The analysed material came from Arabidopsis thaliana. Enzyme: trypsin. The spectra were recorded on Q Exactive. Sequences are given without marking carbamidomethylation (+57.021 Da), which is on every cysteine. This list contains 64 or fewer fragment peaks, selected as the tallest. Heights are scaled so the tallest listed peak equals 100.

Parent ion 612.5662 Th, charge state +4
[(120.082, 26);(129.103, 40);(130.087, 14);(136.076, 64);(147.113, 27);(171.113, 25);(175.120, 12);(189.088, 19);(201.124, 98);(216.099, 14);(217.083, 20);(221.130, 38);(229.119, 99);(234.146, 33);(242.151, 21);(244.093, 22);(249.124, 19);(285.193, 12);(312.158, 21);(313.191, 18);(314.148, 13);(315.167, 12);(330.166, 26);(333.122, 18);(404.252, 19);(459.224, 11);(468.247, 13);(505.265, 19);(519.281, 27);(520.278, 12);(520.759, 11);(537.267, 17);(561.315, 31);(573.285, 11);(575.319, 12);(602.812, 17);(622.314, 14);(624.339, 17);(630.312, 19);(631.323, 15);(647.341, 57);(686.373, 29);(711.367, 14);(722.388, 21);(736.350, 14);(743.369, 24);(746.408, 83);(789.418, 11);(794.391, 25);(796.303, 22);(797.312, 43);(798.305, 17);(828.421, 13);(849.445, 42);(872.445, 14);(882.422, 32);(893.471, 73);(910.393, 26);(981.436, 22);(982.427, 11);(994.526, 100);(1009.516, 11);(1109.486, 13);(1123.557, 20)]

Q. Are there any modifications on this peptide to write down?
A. Yes, specifically oxidation on M14.

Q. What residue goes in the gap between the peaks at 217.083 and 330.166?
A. Difference 113.083, in line with leucine or isoleucine (L/I) (residue mass 113.084).

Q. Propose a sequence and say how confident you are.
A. SELKDLYINQAVHM[Oxidation]DISGNRK - very strong

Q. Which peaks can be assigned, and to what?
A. 147.11 [y1] | 561.32 [y5] | 789.42 [y7] | 537.27 [y9²⁺] | 622.31 [y11²⁺] | 743.37 [y13²⁺] | 217.08 [b2] | 330.17 [b3] | 573.29 [b5] | 686.37 [b6] | 849.45 [b7] | 602.81 [b10²⁺] | 129.10 [y1-H2O] | 130.09 [y1-NH3] | 1009.52 [y9-CH4SO] | 505.27 [y9-CH4SO²⁺] | 711.37 [y13-CH4SO²⁺] | 872.45 [y15-H2O²⁺] | 312.16 [b3-H2O] | 189.09 [a2] | 314.15 [internal NQA] | 520.28 [internal KDLY] | 136.08 [Imm-Y]

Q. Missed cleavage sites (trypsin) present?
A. 2, after K4 and R20.